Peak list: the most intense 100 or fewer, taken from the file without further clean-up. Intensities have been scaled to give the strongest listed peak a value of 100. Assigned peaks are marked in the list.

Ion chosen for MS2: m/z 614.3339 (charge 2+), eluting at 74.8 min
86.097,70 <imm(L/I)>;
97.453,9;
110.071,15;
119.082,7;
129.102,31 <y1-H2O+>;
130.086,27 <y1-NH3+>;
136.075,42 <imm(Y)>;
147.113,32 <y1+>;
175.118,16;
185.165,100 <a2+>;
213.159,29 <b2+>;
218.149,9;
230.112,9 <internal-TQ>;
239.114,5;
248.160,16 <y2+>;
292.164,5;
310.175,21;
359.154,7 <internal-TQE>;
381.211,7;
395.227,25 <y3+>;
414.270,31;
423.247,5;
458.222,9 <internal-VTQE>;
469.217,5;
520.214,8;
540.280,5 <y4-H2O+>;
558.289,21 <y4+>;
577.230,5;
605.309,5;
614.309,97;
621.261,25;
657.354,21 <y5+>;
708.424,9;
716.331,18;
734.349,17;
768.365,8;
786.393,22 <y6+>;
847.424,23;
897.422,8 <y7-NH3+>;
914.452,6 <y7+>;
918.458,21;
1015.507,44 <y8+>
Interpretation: LVTQEVYFTK - 99%
Formula: C58H90N12O17
Precursor error: -1.2 ppm
Matched intensity: 59%
Backbone bonds with an ion: 8 of 9
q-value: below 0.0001
Protein match: Pherophorin domain-containing protein (CHLRE_02g095150v5, A0A2K3E1Y4)
Protein positions: 1058-1067
Species: Chlamydomonas reinhardtii
Observed mass: 1226.653 Da

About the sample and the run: Taxon: Chlamydomonas reinhardtii. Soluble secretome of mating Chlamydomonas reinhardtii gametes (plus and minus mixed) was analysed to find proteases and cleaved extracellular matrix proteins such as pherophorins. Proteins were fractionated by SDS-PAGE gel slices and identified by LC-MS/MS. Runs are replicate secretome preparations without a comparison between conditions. Sample details: material: soluble secretome of mating gametes; extract: SDS-PAGE gel slice, tryptic digest. The peptides result from digestion with trypsin. MS instrument: Orbitrap Fusion.